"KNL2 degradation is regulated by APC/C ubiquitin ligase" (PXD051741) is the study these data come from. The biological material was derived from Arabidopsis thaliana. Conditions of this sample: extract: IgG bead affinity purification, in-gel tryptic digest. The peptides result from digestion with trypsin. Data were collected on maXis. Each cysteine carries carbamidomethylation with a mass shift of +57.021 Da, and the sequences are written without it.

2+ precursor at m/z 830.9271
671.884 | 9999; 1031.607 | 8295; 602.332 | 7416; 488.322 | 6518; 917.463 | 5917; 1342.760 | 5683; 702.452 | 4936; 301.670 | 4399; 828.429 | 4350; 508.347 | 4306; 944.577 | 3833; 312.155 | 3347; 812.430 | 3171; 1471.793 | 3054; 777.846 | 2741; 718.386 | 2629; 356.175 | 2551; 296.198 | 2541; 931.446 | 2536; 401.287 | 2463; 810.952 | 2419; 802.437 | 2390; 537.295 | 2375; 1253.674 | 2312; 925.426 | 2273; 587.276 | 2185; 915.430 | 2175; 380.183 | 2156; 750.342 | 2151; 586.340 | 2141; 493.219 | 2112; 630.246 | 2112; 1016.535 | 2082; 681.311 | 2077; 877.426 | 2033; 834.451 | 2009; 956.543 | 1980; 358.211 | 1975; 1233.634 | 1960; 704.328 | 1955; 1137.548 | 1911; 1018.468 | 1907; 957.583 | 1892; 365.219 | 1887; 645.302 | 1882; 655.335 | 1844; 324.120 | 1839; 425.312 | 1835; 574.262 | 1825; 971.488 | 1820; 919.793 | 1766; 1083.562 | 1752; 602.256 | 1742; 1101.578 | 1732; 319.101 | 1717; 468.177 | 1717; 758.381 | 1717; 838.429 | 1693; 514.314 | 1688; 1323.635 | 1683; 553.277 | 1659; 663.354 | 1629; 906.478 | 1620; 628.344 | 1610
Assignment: [+42.0106]-M[+15.9949]EPDVSIETLSIIR, secure
Modified residues: acetylation on the N-terminus and oxidation on M1
Matched intensity: 30%
Bond coverage: 7 of 13
Observed mass: 1659.840 Da
Order taken from the database: P3-V5, I7-E8, T9-L10, I12-R14
Matched peaks: internal PDV (312.155), b(2) (319.101), y(3) (401.287), y(4) (488.322), b(5) (630.246), y(12)++ (671.884), y(6) (702.452), y(8) (944.577), y(9) (1031.607), y(12) (1342.760), y(13) (1471.793)